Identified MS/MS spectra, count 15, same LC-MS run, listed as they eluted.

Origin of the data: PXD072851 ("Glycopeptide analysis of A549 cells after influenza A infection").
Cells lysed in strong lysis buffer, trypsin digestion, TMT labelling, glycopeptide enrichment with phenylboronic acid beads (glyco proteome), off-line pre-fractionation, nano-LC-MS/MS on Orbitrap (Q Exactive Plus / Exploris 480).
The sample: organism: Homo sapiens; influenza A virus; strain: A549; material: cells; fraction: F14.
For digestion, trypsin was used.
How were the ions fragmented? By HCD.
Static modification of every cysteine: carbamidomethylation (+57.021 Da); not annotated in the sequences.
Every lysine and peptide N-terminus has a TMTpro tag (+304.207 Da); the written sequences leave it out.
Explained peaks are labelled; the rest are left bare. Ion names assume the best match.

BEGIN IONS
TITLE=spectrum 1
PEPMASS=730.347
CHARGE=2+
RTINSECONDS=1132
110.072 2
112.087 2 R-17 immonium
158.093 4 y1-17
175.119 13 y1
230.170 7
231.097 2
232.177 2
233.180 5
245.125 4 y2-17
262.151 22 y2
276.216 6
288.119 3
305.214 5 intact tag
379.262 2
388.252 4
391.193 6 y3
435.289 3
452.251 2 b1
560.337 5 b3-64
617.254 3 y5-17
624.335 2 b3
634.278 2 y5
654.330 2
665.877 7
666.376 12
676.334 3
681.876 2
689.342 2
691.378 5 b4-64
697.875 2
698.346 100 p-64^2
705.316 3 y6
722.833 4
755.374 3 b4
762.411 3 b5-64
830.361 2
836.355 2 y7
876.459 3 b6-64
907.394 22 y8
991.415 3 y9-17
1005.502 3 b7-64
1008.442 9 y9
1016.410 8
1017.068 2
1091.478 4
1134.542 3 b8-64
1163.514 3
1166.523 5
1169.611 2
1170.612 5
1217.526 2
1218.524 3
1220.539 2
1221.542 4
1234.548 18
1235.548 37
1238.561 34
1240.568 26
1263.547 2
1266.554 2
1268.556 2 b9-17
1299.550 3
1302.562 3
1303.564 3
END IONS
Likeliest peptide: M[Oxidation]TAMANEESR
ID confidence: secure, 99%
Other candidates: none close
Monoisotopic mass: 1458.6768 Da
Bonds covered: 8 of 9
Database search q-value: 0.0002
Source protein: Coiled-coil domain-containing protein 93 (CCDC93, Q567U6)
Protein positions: 260-269
Taxon: Homo sapiens
Measured neutral mass: 1458.679 Da

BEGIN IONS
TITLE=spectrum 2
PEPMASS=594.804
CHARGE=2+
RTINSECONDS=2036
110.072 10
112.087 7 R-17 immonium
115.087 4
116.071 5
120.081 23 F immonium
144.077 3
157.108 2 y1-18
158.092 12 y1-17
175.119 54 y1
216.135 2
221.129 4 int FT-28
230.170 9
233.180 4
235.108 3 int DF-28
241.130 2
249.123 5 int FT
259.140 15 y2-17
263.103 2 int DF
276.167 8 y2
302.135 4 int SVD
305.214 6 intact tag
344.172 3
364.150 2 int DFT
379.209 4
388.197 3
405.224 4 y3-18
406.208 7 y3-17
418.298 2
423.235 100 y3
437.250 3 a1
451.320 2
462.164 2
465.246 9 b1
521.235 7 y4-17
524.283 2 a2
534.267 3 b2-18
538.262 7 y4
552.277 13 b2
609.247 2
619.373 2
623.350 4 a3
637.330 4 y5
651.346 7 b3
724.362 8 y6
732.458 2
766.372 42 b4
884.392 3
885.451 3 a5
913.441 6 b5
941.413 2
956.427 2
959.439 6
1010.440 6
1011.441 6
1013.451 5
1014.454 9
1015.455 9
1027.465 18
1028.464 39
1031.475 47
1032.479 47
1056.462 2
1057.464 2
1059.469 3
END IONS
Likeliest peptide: CSVDFTR
ID confidence: secure, 99%
Other candidates: none close
Monoisotopic mass: 1187.5929 Da
Bonds covered: 6 of 6
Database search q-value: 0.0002
Source protein: Leukotriene A-4 hydrolase (LTA4H, P09960)
Protein positions: 26-32
Taxon: Homo sapiens
Measured neutral mass: 1187.593 Da

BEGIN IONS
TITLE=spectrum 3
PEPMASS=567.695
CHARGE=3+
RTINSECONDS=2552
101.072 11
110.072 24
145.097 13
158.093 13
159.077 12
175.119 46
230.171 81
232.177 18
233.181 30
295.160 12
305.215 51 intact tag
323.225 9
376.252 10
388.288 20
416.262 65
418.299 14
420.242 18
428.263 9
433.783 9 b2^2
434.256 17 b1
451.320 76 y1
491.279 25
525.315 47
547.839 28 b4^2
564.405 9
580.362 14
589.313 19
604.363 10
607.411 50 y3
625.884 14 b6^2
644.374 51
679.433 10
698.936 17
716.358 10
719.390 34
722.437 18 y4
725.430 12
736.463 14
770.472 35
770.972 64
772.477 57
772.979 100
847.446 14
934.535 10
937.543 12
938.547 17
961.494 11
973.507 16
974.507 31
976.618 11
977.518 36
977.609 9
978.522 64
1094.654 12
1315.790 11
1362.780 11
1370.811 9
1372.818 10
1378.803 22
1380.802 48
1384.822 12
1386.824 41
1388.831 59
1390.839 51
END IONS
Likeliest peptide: EKIDGVK
ID confidence: probable, 90%
Other candidates: none close
Monoisotopic mass: 1700.0654 Da
Bonds covered: 5 of 6
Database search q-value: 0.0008
Source protein: Hemagglutinin (HA, A0A3G2CCQ6)
Protein positions: 518-524
Taxon: Influenza A
Measured neutral mass: 1700.063 Da

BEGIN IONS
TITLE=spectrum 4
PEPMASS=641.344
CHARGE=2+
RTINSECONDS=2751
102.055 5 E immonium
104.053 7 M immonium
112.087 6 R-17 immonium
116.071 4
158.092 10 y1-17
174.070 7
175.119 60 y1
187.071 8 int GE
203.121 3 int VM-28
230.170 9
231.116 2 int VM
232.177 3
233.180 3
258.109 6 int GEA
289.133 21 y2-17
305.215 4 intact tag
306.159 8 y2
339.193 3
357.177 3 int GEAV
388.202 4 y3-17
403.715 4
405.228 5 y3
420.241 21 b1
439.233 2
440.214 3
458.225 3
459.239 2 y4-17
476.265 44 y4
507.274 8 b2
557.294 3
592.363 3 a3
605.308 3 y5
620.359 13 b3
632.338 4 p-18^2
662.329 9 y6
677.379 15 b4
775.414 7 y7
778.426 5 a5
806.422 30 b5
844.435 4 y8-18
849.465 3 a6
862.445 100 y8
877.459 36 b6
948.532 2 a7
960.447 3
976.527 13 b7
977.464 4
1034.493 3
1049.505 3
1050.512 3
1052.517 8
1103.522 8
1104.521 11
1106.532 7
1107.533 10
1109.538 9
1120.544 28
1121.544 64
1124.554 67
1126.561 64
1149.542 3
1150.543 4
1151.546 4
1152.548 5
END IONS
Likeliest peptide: DSLGEAVMR
ID confidence: secure, 99%
Other candidates: none close
Monoisotopic mass: 1280.6719 Da
Bonds covered: 8 of 8
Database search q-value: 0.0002
Measured neutral mass: 1280.673 Da

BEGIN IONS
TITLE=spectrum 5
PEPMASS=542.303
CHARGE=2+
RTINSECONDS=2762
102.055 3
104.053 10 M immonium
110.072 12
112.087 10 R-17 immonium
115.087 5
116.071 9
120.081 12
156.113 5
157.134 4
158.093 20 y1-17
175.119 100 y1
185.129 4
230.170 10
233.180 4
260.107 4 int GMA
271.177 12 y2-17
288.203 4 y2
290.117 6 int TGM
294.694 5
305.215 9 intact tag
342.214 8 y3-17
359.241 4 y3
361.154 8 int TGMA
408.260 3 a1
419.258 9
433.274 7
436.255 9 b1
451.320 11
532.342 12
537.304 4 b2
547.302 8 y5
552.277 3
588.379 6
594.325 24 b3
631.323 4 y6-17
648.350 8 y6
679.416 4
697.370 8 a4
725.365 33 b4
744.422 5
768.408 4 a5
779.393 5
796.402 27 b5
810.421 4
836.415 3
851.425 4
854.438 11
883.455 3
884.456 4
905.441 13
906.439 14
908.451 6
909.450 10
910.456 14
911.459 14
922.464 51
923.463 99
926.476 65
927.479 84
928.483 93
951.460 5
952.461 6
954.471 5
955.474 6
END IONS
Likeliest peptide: MTGMALR
ID confidence: secure, 99%
Other candidates: none close
Monoisotopic mass: 1082.5901 Da
Bonds covered: 6 of 6
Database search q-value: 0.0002
Source protein: Mitochondrial dicarboxylate carrier (SLC25A10, Q9UBX3)
Protein positions: 44-50
Taxon: Homo sapiens
Measured neutral mass: 1082.591 Da

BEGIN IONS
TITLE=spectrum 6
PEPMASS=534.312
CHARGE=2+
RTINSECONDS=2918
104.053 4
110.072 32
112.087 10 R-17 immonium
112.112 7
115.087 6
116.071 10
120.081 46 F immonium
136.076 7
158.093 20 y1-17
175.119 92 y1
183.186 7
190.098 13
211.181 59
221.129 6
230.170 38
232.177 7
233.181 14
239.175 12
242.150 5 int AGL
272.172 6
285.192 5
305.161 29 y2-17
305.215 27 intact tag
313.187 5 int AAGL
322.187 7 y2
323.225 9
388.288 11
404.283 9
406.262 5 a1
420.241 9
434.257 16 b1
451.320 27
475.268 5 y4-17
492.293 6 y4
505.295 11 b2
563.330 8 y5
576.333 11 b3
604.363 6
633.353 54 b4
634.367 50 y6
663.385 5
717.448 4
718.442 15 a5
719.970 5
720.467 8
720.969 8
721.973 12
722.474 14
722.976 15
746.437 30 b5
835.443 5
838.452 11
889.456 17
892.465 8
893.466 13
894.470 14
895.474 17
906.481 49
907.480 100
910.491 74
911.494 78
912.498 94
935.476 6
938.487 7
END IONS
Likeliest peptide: EAAGLFR
ID confidence: secure, 99%
Other candidates: none close
Monoisotopic mass: 1066.6096 Da
Bonds covered: 6 of 6
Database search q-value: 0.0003
Source protein: CCR4-NOT transcription complex subunit 11 (CNOT11, Q9UKZ1)
Protein positions: 486-492
Taxon: Homo sapiens
Measured neutral mass: 1066.609 Da

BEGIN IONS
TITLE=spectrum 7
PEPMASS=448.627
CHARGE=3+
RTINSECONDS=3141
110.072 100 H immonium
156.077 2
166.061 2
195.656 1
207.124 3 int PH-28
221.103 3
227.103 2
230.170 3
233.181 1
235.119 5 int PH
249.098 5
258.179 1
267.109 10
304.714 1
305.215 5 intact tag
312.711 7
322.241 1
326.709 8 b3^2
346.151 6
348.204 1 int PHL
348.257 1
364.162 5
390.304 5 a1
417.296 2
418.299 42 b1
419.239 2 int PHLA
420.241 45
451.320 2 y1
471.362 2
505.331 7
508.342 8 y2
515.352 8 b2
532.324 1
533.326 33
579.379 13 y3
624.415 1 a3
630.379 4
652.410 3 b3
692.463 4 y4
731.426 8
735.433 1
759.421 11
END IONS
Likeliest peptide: IPHLAGK
ID confidence: secure, 99%
Other candidates: none close
Monoisotopic mass: 1342.8582 Da
Bonds covered: 6 of 6
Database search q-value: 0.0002
Source protein: Stromal interaction molecule 1 (STIM1, Q13586)
Protein positions: 644-650
Taxon: Homo sapiens
Measured neutral mass: 1342.859 Da

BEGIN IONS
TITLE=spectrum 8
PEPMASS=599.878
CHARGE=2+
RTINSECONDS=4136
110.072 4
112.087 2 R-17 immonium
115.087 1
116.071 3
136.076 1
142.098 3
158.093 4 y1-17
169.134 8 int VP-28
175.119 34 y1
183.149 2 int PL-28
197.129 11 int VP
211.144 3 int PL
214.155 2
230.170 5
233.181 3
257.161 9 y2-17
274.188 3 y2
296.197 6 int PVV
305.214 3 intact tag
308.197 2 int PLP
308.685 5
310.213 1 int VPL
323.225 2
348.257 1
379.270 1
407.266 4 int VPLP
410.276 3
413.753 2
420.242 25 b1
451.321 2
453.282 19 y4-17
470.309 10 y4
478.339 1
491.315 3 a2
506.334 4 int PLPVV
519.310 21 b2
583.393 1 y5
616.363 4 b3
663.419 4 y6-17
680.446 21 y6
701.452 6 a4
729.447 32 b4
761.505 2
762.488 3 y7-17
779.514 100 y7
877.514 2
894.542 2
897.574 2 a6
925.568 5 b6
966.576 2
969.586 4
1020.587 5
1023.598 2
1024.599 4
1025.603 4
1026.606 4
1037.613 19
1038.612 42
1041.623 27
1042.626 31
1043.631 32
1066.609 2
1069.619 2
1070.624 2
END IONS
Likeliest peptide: DVPLPVVR
ID confidence: secure, 99%
Other candidates: none close
Monoisotopic mass: 1197.7406 Da
Bonds covered: 6 of 7
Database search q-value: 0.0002
Source protein: Protein polybromo-1 (PBRM1, Q86U86)
Protein positions: 1089-1096
Taxon: Homo sapiens
Measured neutral mass: 1197.741 Da

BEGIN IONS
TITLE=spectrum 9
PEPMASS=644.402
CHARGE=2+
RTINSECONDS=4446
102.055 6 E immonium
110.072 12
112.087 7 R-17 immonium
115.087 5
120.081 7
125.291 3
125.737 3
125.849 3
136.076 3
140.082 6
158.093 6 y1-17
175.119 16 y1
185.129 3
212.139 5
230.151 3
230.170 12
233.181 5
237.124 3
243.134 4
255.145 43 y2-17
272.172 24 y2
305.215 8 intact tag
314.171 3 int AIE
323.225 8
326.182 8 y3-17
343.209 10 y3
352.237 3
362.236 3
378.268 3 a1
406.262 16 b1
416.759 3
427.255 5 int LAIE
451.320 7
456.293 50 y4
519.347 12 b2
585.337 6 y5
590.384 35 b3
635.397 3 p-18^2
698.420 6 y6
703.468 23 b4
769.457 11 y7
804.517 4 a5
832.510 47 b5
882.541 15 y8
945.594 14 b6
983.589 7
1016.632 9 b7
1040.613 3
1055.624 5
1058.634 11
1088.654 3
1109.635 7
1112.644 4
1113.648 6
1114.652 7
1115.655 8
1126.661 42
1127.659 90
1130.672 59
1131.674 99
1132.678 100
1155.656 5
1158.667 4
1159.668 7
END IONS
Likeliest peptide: TLAIELAPR
ID confidence: secure, 99%
Other candidates: none close
Monoisotopic mass: 1286.7883 Da
Bonds covered: 8 of 8
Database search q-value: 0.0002
Measured neutral mass: 1286.789 Da

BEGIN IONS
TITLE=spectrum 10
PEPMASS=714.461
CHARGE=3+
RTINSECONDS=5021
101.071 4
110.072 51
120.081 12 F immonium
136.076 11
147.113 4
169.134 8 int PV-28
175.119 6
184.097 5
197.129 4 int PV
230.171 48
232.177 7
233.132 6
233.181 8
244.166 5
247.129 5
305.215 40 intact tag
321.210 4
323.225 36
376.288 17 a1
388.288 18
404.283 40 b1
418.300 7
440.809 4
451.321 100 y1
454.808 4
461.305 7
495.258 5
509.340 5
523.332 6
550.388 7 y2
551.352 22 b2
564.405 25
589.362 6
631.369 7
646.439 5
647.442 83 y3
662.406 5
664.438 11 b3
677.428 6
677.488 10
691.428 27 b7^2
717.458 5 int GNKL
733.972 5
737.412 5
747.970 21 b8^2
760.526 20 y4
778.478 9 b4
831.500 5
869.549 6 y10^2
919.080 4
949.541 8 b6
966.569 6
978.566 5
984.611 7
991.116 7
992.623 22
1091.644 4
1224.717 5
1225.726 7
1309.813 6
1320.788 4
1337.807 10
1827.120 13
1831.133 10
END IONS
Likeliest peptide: VFLNGNKLPVK
ID confidence: secure, 99%
Other candidates: none close
Monoisotopic mass: 2140.3554 Da
Bonds covered: 9 of 10
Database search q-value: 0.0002
Source protein: DNA topoisomerase 2-alpha (TOP2A, P11388)
Protein positions: 255-265
Taxon: Homo sapiens
Measured neutral mass: 2140.361 Da

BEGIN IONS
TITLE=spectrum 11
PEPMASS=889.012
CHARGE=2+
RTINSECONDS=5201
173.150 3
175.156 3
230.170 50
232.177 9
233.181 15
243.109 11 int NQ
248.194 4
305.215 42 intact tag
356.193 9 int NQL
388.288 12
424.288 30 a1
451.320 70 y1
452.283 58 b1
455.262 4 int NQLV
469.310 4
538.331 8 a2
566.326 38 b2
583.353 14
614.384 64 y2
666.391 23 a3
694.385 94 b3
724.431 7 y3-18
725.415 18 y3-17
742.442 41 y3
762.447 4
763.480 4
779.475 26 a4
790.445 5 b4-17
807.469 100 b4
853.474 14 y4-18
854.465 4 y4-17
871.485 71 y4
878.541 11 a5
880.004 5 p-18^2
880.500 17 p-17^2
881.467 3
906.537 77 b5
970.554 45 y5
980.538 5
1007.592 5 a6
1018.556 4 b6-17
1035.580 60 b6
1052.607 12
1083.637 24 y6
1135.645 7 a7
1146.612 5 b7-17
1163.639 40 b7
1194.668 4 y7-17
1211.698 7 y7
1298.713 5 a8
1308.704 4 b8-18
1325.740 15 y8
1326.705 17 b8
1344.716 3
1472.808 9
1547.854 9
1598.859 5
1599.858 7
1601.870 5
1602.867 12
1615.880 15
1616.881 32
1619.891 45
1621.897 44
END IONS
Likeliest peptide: FNQLVEQYK
ID confidence: secure, 99%
Other candidates: none close
Monoisotopic mass: 1776.0067 Da
Bonds covered: 8 of 8
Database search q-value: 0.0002
Source protein: RNA-binding protein 28 (RBM28, Q9NW13)
Protein positions: 730-738
Taxon: Homo sapiens
Measured neutral mass: 1776.009 Da

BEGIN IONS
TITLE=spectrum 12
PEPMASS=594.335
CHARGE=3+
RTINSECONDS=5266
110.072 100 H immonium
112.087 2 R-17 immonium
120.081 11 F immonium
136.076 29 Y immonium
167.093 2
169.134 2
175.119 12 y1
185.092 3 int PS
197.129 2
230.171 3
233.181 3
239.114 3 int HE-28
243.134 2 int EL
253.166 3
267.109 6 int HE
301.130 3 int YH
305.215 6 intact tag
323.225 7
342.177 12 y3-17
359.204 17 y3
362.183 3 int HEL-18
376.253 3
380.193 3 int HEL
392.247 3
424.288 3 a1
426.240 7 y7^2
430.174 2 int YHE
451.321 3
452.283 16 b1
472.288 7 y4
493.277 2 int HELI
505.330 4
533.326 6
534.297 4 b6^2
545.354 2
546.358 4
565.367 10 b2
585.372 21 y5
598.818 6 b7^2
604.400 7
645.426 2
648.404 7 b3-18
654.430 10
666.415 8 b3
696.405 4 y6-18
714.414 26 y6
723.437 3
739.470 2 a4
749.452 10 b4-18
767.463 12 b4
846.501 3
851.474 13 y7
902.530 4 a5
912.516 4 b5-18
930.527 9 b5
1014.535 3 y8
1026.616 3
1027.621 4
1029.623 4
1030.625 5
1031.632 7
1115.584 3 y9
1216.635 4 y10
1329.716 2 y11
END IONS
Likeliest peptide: FLTTYHELIPSR
ID confidence: secure, 99%
Other candidates: none close
Monoisotopic mass: 1779.9844 Da
Bonds covered: 10 of 11
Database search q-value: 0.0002
Source protein: Sacsin (SACS, Q9NZJ4)
Protein positions: 3173-3184
Taxon: Homo sapiens
Measured neutral mass: 1779.983 Da

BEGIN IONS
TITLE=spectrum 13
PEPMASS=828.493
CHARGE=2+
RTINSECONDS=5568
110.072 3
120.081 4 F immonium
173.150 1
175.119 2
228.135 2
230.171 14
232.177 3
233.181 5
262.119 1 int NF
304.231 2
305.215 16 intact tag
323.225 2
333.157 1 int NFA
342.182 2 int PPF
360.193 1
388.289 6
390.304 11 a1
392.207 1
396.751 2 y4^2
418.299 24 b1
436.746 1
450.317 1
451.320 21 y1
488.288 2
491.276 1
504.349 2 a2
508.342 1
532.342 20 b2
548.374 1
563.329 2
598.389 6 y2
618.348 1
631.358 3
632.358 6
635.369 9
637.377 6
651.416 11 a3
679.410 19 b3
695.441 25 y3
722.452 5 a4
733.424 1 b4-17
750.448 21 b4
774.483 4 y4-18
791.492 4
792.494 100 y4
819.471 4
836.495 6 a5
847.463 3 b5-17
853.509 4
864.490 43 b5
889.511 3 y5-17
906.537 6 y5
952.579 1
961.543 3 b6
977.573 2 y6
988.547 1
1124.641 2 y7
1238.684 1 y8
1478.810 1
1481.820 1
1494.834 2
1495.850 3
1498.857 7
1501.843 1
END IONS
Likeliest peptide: LNFANPPFK
ID confidence: secure, 99%
Other candidates: none close
Monoisotopic mass: 1654.9692 Da
Bonds covered: 8 of 8
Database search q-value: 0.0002
Source protein: Dual specificity mitogen-activated protein kinase kinase 4 (MAP2K4, P45985)
Protein positions: 46-54
Taxon: Homo sapiens
Measured neutral mass: 1654.971 Da

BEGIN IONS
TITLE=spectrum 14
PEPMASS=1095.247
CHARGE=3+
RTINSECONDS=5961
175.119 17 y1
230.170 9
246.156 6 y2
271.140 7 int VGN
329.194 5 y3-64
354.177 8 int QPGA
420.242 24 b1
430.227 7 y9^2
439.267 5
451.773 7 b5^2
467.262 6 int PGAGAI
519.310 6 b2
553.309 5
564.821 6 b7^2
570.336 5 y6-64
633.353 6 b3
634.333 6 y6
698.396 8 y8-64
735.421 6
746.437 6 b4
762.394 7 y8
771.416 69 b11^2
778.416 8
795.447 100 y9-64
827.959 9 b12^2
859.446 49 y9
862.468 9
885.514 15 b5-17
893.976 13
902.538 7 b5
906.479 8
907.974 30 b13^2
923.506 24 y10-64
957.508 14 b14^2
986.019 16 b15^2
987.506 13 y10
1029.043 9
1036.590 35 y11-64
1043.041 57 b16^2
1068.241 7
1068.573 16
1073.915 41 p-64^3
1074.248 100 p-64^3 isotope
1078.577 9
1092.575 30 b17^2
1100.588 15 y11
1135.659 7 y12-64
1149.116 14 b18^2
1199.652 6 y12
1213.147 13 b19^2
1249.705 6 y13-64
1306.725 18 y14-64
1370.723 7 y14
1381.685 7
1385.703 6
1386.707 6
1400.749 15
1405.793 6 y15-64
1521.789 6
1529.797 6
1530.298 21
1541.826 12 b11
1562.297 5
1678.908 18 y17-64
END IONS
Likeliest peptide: DVNLRPEQLGDICVGNVLQPGAGAIM[Oxidation]AR
ID confidence: secure, 99%
Other candidates: none close
Monoisotopic mass: 3282.7138 Da
Bonds covered: 19 of 27
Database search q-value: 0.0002
Source protein: 3-ketoacyl-CoA thiolase, peroxisomal (ACAA1, P09110)
Protein positions: 75-102
Taxon: Homo sapiens
Measured neutral mass: 3282.719 Da

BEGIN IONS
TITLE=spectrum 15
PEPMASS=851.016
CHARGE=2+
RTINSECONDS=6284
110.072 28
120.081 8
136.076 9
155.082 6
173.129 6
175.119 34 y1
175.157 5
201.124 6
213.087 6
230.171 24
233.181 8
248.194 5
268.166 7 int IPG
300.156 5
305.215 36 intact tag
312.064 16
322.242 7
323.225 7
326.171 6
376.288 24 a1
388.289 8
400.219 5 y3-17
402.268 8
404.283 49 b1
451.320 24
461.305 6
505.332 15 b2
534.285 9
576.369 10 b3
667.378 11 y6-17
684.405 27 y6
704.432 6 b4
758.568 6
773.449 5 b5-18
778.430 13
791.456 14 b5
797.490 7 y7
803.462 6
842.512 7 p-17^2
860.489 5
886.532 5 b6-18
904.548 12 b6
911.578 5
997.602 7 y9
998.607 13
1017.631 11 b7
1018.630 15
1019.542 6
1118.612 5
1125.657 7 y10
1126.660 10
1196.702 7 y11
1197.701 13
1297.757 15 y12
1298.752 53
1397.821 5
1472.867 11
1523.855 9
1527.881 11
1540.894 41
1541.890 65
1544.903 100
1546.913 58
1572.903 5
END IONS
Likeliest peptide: VTAQSIIPGILER
ID confidence: secure, 99%
Other candidates: none close
Monoisotopic mass: 1700.0157 Da
Bonds covered: 8 of 12
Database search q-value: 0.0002
Source protein: Clustered mitochondria protein homolog (CLUH, O75153)
Protein positions: 482-494
Taxon: Homo sapiens
Measured neutral mass: 1700.017 Da